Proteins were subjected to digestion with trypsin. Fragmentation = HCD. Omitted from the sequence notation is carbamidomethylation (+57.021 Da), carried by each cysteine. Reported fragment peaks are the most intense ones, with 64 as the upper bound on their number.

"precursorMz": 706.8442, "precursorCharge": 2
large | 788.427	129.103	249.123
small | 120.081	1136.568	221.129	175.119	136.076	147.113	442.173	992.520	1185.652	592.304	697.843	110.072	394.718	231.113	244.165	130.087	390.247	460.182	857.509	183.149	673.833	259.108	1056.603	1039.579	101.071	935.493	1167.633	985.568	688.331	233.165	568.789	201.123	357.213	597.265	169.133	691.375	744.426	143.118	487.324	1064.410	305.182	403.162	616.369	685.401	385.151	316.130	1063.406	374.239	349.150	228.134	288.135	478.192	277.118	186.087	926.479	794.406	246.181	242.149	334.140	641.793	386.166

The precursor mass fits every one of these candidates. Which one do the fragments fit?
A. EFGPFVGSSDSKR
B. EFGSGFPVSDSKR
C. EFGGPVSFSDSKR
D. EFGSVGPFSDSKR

Chosen: B (EFGSGFPVSDSKR).

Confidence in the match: 0.99
Peak assignments: 175.119: y(1), 390.247: y(3), 592.304: y(5), 691.375: y(6), 788.427: y(7), 394.718: y(7)++, 935.493: y(8), 992.520: y(9), 1136.568: y(11), 568.789: y(11)++, 277.118: b(2), 334.140: b(3), 478.192: b(5), 259.108: b(2)-H2O, 316.130: b(3)-H2O, 403.162: b(4)-H2O, 460.182: b(5)-H2O, 249.123: a(2), 697.843: prec-H2O++, 349.150: int. FGSG, 120.081: imm(F)